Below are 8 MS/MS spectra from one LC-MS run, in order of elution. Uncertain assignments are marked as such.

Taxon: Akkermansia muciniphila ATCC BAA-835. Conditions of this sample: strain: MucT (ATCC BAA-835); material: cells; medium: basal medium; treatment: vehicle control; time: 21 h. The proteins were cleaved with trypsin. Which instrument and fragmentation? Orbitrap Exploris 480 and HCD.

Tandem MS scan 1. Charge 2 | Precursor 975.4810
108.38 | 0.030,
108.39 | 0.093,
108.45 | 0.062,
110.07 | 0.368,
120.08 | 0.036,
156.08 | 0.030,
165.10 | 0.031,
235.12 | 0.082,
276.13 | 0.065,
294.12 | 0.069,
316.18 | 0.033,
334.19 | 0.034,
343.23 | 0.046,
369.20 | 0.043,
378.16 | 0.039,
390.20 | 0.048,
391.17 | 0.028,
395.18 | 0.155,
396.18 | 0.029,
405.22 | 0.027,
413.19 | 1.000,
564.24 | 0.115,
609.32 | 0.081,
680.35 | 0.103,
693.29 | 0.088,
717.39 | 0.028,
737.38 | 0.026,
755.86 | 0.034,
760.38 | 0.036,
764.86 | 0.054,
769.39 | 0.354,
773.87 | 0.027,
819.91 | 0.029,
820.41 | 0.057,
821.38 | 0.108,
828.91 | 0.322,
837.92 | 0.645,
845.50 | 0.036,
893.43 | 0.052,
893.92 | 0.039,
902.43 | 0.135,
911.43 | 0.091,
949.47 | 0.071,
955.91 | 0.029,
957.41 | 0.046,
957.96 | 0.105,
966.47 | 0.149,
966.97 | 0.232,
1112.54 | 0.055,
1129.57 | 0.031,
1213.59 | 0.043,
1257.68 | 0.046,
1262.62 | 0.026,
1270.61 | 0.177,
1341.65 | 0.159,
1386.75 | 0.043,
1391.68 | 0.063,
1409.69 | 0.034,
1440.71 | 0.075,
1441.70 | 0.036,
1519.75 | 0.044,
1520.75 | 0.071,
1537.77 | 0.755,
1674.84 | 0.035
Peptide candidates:
  FQHPVAGTYKKEC[Propionamide]NEK: 90%
Peaks accounted for: b3 = 413.19, y13 = 1537.77, b14++ = 837.92, Imm-H = 110.07, y13++ = 769.39, b14-H2O++ = 828.91, parent-NH3++ = 966.97, y10 = 1270.61, y11 = 1341.65, b3-H2O = 395.18, parent-H2O++ = 966.47, b15++ = 902.43, y4 = 564.24, y6 = 821.38, b6 = 680.35, y5 = 693.29, internal HP = 235.12, b5 = 609.32, y12 = 1440.71, y7 = 949.47, y13-NH3 = 1520.75, b2 = 276.13, b8-H2O = 820.41, y8 = 1112.54, y3 = 390.20, b11 = 1257.68, y13-H2O = 1519.75, y9 = 1213.59, b15-NH3++ = 893.92, y13-H2O++ = 760.38, Imm-F = 120.08, y14 = 1674.84, internal HPV = 334.19, b10 = 1129.57, internal HPVA = 405.22, b7 = 737.38

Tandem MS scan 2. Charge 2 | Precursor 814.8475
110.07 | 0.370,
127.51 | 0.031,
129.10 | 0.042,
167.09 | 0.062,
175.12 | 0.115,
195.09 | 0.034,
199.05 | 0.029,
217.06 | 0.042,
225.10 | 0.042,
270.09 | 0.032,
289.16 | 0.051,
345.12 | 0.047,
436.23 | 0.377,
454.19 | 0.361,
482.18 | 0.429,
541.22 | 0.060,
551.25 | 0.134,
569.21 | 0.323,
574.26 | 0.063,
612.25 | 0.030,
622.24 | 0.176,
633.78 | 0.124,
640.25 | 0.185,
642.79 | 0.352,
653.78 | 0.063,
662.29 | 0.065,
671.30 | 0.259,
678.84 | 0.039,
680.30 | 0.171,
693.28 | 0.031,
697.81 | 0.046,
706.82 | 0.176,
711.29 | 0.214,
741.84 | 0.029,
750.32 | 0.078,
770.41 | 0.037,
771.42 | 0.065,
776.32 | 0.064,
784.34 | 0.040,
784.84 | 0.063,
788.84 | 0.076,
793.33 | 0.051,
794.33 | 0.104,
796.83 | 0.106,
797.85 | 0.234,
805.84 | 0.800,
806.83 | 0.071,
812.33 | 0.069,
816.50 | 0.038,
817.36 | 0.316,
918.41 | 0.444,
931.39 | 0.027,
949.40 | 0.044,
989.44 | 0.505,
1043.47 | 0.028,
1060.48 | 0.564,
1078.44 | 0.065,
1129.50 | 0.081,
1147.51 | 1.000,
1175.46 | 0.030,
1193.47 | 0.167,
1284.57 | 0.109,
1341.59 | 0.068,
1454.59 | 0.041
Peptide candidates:
  [Delta:H(2)C(2)]-CSAGHSAATHEDFNR: 90%
Peaks accounted for: y10 = 1147.51, parent-H2O++ = 805.84, y9 = 1060.48, y8 = 989.44, y7 = 918.41, b5 = 482.18, y3 = 436.23, Imm-H = 110.07, a5 = 454.19, y11++ = 642.79, b6 = 569.21, y6 = 817.36, y12++ = 671.30, b8 = 711.29, b7 = 640.25, b7-H2O = 622.24, y13++ = 706.82, y5 = 680.30, b12 = 1193.47, y4 = 551.25, y11-H2O++ = 633.78, y1 = 175.12, y11 = 1284.57, b9-H2O = 794.33, y10-H2O = 1129.50, b9 = 812.33, y12 = 1341.59, b11 = 1078.44, y5-H2O = 662.29, y10++ = 574.26, internal GH-CO = 167.09, y2 = 289.16, b4 = 345.12, y13-H2O++ = 697.81, b10 = 949.40, internal HS = 225.10, b2 = 217.06, a9 = 784.34, internal GH = 195.09, b3-H2O = 270.09, b8-H2O = 693.28, a7 = 612.25, b12-H2O = 1175.46, b2-H2O = 199.05, b10-H2O = 931.39

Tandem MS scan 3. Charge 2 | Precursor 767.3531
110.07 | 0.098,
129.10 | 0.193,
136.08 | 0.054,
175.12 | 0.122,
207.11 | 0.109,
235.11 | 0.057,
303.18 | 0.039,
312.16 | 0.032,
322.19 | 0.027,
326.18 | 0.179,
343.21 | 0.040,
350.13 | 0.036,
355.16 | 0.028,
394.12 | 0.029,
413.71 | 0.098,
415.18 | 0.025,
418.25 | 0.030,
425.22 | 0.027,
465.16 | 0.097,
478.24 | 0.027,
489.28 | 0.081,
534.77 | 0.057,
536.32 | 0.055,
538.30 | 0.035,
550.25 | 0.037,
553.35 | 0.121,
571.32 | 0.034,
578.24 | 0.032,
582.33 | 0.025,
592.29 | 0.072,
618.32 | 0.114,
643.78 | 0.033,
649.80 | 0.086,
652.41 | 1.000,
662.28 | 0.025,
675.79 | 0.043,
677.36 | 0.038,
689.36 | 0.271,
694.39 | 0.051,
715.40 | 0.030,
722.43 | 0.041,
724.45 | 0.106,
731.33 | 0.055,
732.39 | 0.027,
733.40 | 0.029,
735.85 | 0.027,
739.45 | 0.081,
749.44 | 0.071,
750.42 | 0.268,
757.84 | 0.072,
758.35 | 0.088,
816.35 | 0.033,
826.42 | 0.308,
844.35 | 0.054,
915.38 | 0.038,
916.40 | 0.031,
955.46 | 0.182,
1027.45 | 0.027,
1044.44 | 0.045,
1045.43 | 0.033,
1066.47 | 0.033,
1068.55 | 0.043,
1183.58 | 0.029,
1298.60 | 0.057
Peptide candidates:
  AYDDLEHAEAATAR picked at isotope +1: 99%
Peaks accounted for: y8 = 826.42, y7 = 689.36, y9 = 955.46, y1 = 175.12, y6 = 618.32, a2 = 207.11, Imm-H = 110.07, y8++ = 413.71, b4 = 465.16, parent-NH3++ = 758.35, y12++ = 649.80, y5 = 489.28, y11++ = 592.29, parent-H2O++ = 757.84, b2 = 235.11, y10++ = 534.77, y12 = 1298.60, y13++ = 731.33, Imm-Y = 136.08, b7 = 844.35, b9 = 1044.44, y10 = 1068.55, b8 = 915.38, a5 = 550.25, b3 = 350.13, a7 = 816.35, b5 = 578.24, y4 = 418.25, y11 = 1183.58, y9++ = 478.24

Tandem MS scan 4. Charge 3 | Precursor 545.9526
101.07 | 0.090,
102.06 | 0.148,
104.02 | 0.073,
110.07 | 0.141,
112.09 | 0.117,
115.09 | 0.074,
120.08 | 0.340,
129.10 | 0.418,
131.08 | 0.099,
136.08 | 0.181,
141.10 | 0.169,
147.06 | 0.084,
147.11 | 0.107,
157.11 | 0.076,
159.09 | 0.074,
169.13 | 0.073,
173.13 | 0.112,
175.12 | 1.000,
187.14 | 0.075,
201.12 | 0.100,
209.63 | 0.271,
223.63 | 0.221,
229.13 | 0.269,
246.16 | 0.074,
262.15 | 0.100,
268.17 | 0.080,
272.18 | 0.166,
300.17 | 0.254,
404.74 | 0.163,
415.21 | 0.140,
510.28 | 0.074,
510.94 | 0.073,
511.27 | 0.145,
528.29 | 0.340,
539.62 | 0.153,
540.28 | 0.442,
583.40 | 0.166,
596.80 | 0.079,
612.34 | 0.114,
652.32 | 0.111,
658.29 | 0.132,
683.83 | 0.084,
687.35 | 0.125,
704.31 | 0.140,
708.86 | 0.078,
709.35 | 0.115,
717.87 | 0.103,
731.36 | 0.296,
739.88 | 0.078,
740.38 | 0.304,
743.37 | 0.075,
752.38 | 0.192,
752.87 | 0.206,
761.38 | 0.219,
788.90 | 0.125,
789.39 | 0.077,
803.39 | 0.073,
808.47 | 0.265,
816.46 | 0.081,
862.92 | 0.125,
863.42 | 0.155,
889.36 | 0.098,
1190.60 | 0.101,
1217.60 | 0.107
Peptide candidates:
  RLITVFGC[Propionamide]GGDRDR: 40%
  another sequence or form: 60%
Peaks accounted for: y1 = 175.12, parent-NH3+++ = 540.28, Imm-F = 120.08, y13++ = 740.38, b13++ = 731.36, y3++ = 223.63, b5 = 583.40, y6-NH3 = 658.29, Imm-R-NH3 = 112.09, b11 = 1190.60, y8-NH3 = 889.36, y12++ = 683.83, y1-H2O = 157.11

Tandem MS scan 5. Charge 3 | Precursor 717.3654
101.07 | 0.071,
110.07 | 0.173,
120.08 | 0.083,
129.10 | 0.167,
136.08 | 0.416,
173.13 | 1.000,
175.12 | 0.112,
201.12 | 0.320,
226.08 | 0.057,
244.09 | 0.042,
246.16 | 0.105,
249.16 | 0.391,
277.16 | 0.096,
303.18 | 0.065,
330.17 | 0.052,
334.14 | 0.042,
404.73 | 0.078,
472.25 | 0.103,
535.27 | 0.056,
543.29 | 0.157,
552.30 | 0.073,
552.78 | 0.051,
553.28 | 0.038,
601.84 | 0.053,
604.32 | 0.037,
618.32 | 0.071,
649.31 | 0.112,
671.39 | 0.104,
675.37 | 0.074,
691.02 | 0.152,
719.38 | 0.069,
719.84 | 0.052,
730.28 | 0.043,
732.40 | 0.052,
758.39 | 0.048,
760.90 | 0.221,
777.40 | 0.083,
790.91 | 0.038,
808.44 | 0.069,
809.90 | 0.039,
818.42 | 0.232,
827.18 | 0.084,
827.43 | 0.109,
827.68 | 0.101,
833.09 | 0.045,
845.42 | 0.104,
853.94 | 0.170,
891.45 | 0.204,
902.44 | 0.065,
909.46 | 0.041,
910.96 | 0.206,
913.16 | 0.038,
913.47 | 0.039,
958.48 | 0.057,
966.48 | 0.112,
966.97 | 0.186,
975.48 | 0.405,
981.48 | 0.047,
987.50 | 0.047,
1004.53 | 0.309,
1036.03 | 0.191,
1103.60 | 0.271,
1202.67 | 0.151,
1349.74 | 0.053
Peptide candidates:
  TVENADGNFVVLNKNC[Propionamide]SVR: 70%
  another sequence or form: 30%
Peaks accounted for: a2 = 173.13, y17++ = 975.48, b2 = 201.12, y8 = 1004.53, y9 = 1103.60, y14++ = 818.42, y13++ = 760.90, y16++ = 910.96, y7 = 891.45, y17-NH3++ = 966.97, y15++ = 853.94, y10 = 1202.67, y17-H2O++ = 966.48, y5 = 649.31, y1 = 175.12, y15-NH3++ = 845.42, Imm-F = 120.08, y6 = 777.40, y11++ = 675.37, y9++ = 552.30, y16-NH3++ = 902.44, internal EN-H2O = 226.08, y4 = 535.27, y10++ = 601.84, y11 = 1349.74, b3 = 330.17, y12++ = 732.40, y8-NH3 = 987.50, internal EN = 244.09, y14-NH3++ = 809.90

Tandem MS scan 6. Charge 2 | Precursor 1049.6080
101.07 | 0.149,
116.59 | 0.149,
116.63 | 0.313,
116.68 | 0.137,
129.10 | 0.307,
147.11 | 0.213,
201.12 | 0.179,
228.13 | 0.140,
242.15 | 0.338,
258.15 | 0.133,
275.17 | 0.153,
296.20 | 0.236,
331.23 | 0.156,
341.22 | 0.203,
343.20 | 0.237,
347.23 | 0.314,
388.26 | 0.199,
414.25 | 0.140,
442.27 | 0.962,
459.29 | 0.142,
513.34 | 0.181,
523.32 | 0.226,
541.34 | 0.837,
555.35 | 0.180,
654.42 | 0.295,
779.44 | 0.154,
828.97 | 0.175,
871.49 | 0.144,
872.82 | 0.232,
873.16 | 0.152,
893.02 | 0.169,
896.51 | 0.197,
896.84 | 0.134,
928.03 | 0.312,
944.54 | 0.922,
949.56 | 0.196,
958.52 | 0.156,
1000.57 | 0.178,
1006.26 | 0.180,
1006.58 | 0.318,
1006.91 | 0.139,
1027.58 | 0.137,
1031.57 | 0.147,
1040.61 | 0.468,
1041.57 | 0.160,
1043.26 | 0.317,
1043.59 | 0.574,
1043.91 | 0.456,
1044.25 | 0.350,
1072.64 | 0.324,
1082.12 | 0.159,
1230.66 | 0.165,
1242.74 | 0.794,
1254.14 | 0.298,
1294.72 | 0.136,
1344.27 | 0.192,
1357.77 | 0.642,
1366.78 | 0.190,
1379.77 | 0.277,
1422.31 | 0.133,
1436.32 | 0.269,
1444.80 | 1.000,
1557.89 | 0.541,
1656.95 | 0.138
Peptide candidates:
  VTLQVISN[Deamidated]GLKPAQTTVTVK: 99%
Peaks accounted for: y14 = 1444.80, b4 = 442.27, y9 = 944.54, b5 = 541.34, y12 = 1242.74, y13 = 1357.77, y15 = 1557.89, parent-H2O++ = 1040.61, internal LQ = 242.15, y10 = 1072.64, y3 = 347.23, y1-H2O = 129.10, b6 = 654.42, internal TLQ = 343.20, b3-H2O = 296.20, b5-H2O = 523.32, y1 = 147.11, internal LQV = 341.22, y18++ = 949.56, a5 = 513.34, b2 = 201.12, y17++ = 893.02, y15++ = 779.44, Imm-Q = 101.07, internal QV = 228.13, y16 = 1656.95

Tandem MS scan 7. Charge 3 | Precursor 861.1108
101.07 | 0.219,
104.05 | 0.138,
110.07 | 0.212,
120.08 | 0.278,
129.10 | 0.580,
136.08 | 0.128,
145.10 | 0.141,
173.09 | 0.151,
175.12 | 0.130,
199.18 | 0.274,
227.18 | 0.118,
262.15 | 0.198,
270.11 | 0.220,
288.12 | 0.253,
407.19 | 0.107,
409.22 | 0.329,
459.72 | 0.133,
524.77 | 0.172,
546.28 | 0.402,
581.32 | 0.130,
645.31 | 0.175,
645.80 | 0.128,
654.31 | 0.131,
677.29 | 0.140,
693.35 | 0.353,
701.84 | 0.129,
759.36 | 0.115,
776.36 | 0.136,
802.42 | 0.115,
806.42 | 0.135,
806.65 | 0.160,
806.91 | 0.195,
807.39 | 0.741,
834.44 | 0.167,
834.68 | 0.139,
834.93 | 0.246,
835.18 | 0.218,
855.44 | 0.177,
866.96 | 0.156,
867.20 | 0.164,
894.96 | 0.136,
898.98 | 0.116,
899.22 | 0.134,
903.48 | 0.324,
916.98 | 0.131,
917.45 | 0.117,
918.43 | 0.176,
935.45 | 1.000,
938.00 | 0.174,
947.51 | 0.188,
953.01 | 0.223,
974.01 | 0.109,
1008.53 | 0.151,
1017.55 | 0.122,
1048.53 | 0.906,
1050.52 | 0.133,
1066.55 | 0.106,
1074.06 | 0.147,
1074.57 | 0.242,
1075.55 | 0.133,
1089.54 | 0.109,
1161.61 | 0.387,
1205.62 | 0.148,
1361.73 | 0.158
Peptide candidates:
  ATDFNQVGKQMSLLLQNFHFSR: 99%
Peaks accounted for: y7 = 935.45, y8 = 1048.53, y6 = 807.39, y4 = 546.28, y9 = 1161.61, y5 = 693.35, y3 = 409.22, y15++ = 903.48, Imm-F = 120.08, internal LL-CO = 199.18, b3 = 288.12, y18++ iso1 = 1074.57, y16++ = 953.01, b3-H2O = 270.11, Imm-Q = 101.07, Imm-H = 110.07, y2 = 262.15, y7-NH3 = 918.43, y8++ = 524.77, y11 = 1361.73, b2 = 173.09, y17-NH3++ = 1008.53, y18++ = 1074.06, a2 = 145.10, b6 = 677.29, Imm-M = 104.05, y15-NH3++ = 894.96, b7 = 776.36, y7-NH3++ = 459.72, b12++ = 654.31, y9++ = 581.32, y1 = 175.12, b13-H2O++ = 701.84, b12-NH3++ = 645.80, internal LL = 227.18, b10 = 1089.54

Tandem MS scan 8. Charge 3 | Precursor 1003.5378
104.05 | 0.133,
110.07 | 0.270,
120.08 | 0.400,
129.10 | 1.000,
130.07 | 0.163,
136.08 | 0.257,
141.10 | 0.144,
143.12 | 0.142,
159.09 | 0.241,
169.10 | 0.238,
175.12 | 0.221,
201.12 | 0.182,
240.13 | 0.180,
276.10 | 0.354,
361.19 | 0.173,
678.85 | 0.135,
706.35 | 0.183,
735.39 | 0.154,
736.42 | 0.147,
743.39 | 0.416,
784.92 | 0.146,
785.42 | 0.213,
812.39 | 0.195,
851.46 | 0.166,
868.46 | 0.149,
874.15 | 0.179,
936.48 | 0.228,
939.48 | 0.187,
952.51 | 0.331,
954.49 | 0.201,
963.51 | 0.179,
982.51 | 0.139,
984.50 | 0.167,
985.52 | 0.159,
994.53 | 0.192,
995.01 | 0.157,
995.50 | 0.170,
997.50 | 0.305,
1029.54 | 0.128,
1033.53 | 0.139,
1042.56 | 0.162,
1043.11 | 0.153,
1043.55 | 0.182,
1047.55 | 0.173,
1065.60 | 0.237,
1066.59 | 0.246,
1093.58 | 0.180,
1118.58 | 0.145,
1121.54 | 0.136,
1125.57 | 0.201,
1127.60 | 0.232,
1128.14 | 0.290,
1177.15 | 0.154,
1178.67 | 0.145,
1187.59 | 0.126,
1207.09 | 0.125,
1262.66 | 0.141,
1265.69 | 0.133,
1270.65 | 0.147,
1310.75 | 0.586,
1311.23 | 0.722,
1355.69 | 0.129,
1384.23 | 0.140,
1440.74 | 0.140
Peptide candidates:
  LKDLGDVYHDISLVSSSLLTDSKFGGLK picked at isotope +1: 90%
Peaks accounted for: y1-H2O = 129.10, Imm-F = 120.08, y9 = 952.51, Imm-H = 110.07, Imm-Y = 136.08, y10 = 1065.60, b21-H2O++ = 1127.60, b14++ iso1 = 785.42, y21-NH3++ = 1125.57, y20-H2O++ = 1043.55, b18-NH3++ = 963.51, y8 = 851.46, b13++ = 735.39, y7 = 736.42, b14++ = 784.92, y11 = 1178.67, b12++ = 678.85, y12 = 1265.69